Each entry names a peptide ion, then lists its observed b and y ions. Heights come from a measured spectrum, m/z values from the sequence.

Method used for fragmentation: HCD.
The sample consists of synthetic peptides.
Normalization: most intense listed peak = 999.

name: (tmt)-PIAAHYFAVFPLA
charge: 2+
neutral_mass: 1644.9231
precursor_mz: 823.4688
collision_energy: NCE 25
m/e	Rel. Int.	label
203.139	20	y2
300.192	509	y3
441.755	90	b6^2
447.260	220	y4
515.290	130	b7^2
550.808	739	b8^2
582.381	20	b4
600.342	999	b9^2
673.877	539	b10^2
719.440	30	b5
722.403	90	b11^2
778.945	110	b12^2
882.503	30	b6
1029.572	40	b7
1100.609	70	b8
1199.677	180	b9
1346.746	270	b10

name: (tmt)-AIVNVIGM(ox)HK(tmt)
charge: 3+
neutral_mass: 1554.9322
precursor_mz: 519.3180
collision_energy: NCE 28
m/e	Rel. Int.	label
257.171	739	y2^2
301.207	90	b1
330.689	270	y3^2
359.199	789	y4^2
376.276	719	y1
414.291	220	b2
415.741	370	y5^2
465.276	70	y6^2
513.335	999	y2
590.839	80	b9^2
627.403	949	b4
660.370	100	y3
717.392	589	y4
726.471	989	b5
830.476	70	y5
839.555	250	b6
896.577	160	b7
1043.612	60	b8

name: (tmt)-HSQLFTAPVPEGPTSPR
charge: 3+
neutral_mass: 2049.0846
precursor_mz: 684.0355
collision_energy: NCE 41
m/e	Rel. Int.	label
175.119	90	y1
184.118	40	b1^2
227.634	40	b2^2
272.172	170	y2
279.156	10	y5^2
291.664	879	b3^2
348.206	440	b4^2
359.204	80	y3
367.229	380	b1
420.714	90	y8^2
421.740	40	b5^2
454.261	360	b2
460.251	40	y4
472.264	30	b6^2
507.782	20	b7^2
557.304	120	y5
582.320	999	b3
614.326	759	y6
695.404	480	b4
743.368	210	y7
840.421	649	y8
842.472	160	b5
939.489	40	y9
943.520	70	b6
1014.557	40	b7
1036.542	300	y10
1107.579	30	y11
1208.627	20	y12

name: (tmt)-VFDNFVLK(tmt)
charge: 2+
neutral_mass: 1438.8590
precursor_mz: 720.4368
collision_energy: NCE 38
m/e	Rel. Int.	label
329.239	559	b1
376.276	999	y1
476.307	130	b2
489.360	380	y2
588.428	150	y3
591.334	450	b3
705.377	140	b4
849.540	250	y5
852.445	240	b5
951.514	160	b6
1064.598	130	b7
1111.635	170	y7

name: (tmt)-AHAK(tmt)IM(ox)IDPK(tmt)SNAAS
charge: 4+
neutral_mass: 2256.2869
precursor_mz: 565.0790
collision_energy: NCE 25
m/e	Rel. Int.	label
106.050	70	y1
177.087	130	y2
248.124	20	y3
327.220	30	b5^3
362.167	10	y4
376.232	140	b6^3
413.926	140	b7^3
433.784	40	b4^2
449.199	40	y5
452.269	999	b8^3
490.326	30	b5^2
563.844	50	b6^2
566.314	10	y9^2
603.706	400	b10^3
620.386	60	b7^2
632.716	160	b11^3
670.731	270	b12^3
677.899	300	b8^2
694.410	599	b13^3
718.089	230	b14^3
903.510	120	y7
1018.537	20	y8

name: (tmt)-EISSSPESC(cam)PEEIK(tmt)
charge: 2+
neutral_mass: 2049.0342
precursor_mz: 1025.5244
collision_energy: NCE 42
m/e	Rel. Int.	label
359.213	999	b1
376.276	450	y1
472.297	340	b2
489.360	220	y2
559.329	300	b3
618.402	160	y3
646.361	220	b4
733.393	230	b5
747.445	30	y4
844.498	250	y5
959.488	70	b7
1004.528	30	y6
1046.520	30	b8
1091.560	30	y7
1206.551	30	b9
1317.656	20	y9

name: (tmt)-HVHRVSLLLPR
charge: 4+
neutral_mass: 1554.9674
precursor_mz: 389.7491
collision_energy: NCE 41
m/e	Rel. Int.	label
136.589	30	y2^2
175.119	999	y1
184.118	80	b1^2
253.824	70	b4^3
272.172	829	y2
286.847	10	b5^3
302.182	50	b3^2
315.858	40	b6^3
349.732	10	y6^2
367.229	400	b1
380.232	270	b4^2
385.256	240	y3
429.767	60	b5^2
466.298	180	b2
473.283	360	b6^2
477.316	10	y8^2
498.340	130	y4
529.825	90	b7^2
545.846	30	y9^2
586.367	30	b8^2
603.356	70	b3
698.456	20	y6
797.524	30	y7
858.526	10	b5
945.558	20	b6

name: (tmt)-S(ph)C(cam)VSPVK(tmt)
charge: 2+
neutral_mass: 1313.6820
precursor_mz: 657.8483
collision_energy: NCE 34
m/e	Rel. Int.	label
376.276	759	y1
397.169	410	b1
475.344	100	y2
572.397	999	y3
656.268	190	b3
659.429	719	y4
758.497	210	y5
918.528	310	y6
939.421	70	b6

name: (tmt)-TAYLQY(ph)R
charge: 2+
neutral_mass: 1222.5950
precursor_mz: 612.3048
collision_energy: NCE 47
m/e	Rel. Int.	label
175.119	769	y1
331.218	450	b1
402.255	839	b2
418.149	110	y2
546.207	70	y3
565.318	999	b3
659.291	120	y4
678.402	200	b4
806.461	70	b5
822.355	80	y5
893.392	90	y6

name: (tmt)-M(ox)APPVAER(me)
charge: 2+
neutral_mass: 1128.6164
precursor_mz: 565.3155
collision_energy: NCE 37
m/e	Rel. Int.	label
189.135	999	y1
293.171	20	y5^2
318.177	20	y2
341.698	80	y6^2
377.206	260	b1
389.214	40	y3
448.243	280	b2
488.283	20	y4
545.295	60	b3
585.336	90	y5
682.388	709	y6
741.417	110	b5
753.425	539	y7
812.454	90	b6
941.496	70	b7

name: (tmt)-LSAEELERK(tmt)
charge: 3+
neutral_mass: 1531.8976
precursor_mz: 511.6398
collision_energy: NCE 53
m/e	Rel. Int.	label
266.692	90	y2^2
343.254	639	b1
376.276	729	y1
387.755	50	y4^2
430.286	999	b2
452.277	40	y5^2
501.323	739	b3
532.377	50	y2
630.366	799	b4
759.409	380	b5
872.493	30	b6
1001.535	50	b7

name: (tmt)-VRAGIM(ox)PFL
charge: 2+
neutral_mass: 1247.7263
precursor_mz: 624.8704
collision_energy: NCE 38
m/e	Rel. Int.	label
132.102	86	y1
279.170	641	y2
307.203	160	b4^2
329.239	123	b1
363.745	296	b5^2
376.223	999	y3
437.263	974	b6^2
485.340	86	b2
485.789	247	b7^2
523.258	37	y4
556.377	37	b3
559.323	333	b8^2
613.398	210	b4
726.482	407	b5
873.518	321	b6

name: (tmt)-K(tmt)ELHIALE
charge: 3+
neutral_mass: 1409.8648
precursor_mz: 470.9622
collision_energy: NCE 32
m/e	Rel. Int.	label
148.060	70	y1
261.145	80	y2
358.739	40	b2^2
415.281	130	b3^2
483.810	999	b4^2
540.352	130	b5^2
575.871	180	b6^2

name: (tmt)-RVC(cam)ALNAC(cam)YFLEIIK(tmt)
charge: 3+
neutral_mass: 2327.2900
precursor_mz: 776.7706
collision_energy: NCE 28
m/e	Rel. Int.	label
245.184	20	y2^2
301.726	20	y3^2
376.276	649	y1
386.271	10	b1
415.249	30	b5^2
422.789	20	y5^2
472.271	70	b6^2
489.360	959	y2
496.323	10	y6^2
507.789	90	b7^2
587.805	420	b8^2
602.444	569	y3
669.336	619	b9^2
716.407	10	b4
731.486	619	y4
742.871	999	b10^2
799.413	579	b11^2
829.492	20	b5
844.570	280	y5
863.934	789	b12^2
920.476	280	b13^2
943.534	20	b6
977.018	80	b14^2
991.639	120	y6
1014.572	20	b7
1154.702	40	y7
1174.602	20	b8
1314.733	10	y8
1337.666	30	b9